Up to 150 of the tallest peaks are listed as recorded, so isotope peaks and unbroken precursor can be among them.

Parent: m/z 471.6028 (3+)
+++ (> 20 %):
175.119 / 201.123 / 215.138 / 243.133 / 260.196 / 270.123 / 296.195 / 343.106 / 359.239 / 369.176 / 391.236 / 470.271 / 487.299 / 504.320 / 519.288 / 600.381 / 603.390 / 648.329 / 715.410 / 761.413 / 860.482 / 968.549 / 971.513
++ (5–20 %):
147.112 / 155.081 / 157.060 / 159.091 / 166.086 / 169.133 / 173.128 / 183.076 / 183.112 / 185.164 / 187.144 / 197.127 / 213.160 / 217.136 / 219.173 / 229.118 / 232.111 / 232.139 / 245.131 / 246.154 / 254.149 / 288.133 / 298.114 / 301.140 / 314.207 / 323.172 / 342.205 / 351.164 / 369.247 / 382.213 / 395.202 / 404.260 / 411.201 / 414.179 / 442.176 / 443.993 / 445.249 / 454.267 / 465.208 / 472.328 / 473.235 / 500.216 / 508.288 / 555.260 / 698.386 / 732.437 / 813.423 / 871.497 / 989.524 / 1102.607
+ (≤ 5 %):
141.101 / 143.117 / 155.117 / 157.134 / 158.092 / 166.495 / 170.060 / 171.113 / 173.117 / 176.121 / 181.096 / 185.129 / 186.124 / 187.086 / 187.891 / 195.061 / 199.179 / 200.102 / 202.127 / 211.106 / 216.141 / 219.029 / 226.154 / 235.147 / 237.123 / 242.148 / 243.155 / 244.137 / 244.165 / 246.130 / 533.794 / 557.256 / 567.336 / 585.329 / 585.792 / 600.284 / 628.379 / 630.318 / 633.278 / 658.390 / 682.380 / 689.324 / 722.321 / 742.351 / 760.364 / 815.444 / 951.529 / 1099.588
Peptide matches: {"VTIMPK[+27.9949]DIQLAR": "good"}
Precursor error: +0.6 ppm | Intensity explained: 37% | Backbone bonds with an ion: 10 of 11 | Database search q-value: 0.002 | Residues whose order the peaks leave open: V1-T2
Marked peaks:
m/z 175.119: y1
m/z 246.154: y2
m/z 359.239: y3
m/z 487.299: y4
m/z 600.381: y5
m/z 715.410: y6
m/z 871.497: y7
m/z 968.549: y8
m/z 1099.588: y9
m/z 201.123: b2
m/z 314.207: b3
m/z 445.249: b4
m/z 698.386: b6
m/z 158.092: y1-NH3
m/z 951.529: y8-NH3
m/z 183.112: b2-H2O
m/z 296.195: b3-H2O
m/z 173.128: a2
m/z 369.176: internal-PK[+27.9949]D
m/z 500.216: internal-MPK[+27.9949]D
m/z 176.121: y1 isotope
m/z 202.127: b2 isotope

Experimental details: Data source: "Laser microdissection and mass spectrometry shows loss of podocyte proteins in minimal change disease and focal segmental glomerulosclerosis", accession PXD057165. The biological source of the sample is Homo sapiens. Enzymatic digestion was performed using trypsin. MS used: Q Exactive.